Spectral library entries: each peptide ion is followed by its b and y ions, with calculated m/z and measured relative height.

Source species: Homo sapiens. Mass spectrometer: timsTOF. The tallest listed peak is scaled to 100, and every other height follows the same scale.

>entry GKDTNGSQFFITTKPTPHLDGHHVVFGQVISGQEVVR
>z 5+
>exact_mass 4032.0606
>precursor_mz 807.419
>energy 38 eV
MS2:
373.26 <47> y3;
468.21 <39> b9++;
493.79 <41> y9++;
502.30 <50> y4;
630.36 <29> y5;
659.86 <32> y12++;
687.38 <26> y6;
763.39 <6> b14++;
774.41 <100> y7;
887.49 <34> y8;
986.56 <13> y9
END

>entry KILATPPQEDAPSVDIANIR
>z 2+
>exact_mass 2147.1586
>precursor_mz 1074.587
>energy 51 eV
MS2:
402.25 <100> y3;
527.36 <41> b5;
586.37 <45> y5;
701.39 <44> y6;
984.55 <32> y9;
1055.58 <41> y10;
1164.63 <26> b11;
1170.61 <34> y11;
1524.77 <40> y14;
1621.82 <25> y15
END

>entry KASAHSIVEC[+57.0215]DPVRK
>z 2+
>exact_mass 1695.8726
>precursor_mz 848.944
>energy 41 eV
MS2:
495.27 <15> b5;
499.34 <100> y4;
695.38 <54> b7;
794.45 <15> b8;
923.49 <39> b9;
1115.59 <35> y9;
1202.62 <23> y10
END

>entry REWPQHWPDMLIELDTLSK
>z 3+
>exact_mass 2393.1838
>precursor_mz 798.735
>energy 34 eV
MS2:
349.17 <80> b5++;
448.28 <100> y4;
510.74 <98> b7++;
697.34 <50> b5;
780.90 <77> y13++;
916.45 <39> b14++;
918.51 <19> y8;
1020.48 <46> b7;
1024.49 <51> b16++;
1124.55 <63> b18++;
1162.64 <54> y10;
1374.72 <28> y12
END

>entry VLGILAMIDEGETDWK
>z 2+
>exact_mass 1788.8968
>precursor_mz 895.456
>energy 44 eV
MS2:
213.16 <29> b2;
270.18 <100> b3;
333.19 <28> y2;
383.27 <55> b4;
448.22 <24> y3;
496.35 <26> b5;
549.27 <24> y4;
567.39 <26> b6;
678.31 <30> y5;
698.43 <28> b7;
735.33 <29> y6;
811.51 <2> b8;
864.37 <31> y7;
926.54 <12> b9;
979.40 <29> y8;
1055.58 <3> b10;
1092.48 <31> y9;
1223.52 <23> y10;
1294.56 <44> y11;
1407.65 <11> y12;
1520.73 <11> y13;
1577.75 <10> y14;
1690.84 <5> y15
END

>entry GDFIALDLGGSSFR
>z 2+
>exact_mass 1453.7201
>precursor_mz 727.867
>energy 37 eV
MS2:
320.12 <51> b3;
322.19 <14> y2;
409.22 <26> y3;
433.21 <55> b4;
496.25 <26> y4;
504.25 <33> b5;
553.27 <13> y5;
610.29 <66> y6;
617.33 <19> b6;
723.38 <63> y7;
732.36 <24> b7;
838.41 <63> y8;
845.44 <9> b8;
951.49 <51> y9;
1022.53 <100> y10;
1135.61 <20> y11
END

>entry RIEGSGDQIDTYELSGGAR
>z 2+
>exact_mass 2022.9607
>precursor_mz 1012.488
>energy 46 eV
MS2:
456.26 <100> b4;
560.32 <60> y6;
715.34 <63> b7;
953.47 <22> y9;
1071.51 <81> b10
END

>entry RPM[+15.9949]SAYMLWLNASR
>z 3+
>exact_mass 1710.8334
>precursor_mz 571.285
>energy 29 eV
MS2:
447.23 <48> y4;
559.27 <56> b5;
560.32 <100> y5;
722.33 <52> b6;
746.39 <26> y6;
853.37 <41> b7;
859.48 <9> y7;
966.45 <70> b8
END

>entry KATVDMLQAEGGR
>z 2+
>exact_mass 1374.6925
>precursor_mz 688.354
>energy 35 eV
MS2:
489.24 <37> y5;
515.28 <66> b5;
617.30 <46> y6;
646.32 <78> b6;
730.38 <75> y7;
759.41 <51> b7;
861.42 <100> y8;
976.45 <55> y9;
1075.52 <45> y10;
1176.57 <73> y11;
1247.60 <39> y12
END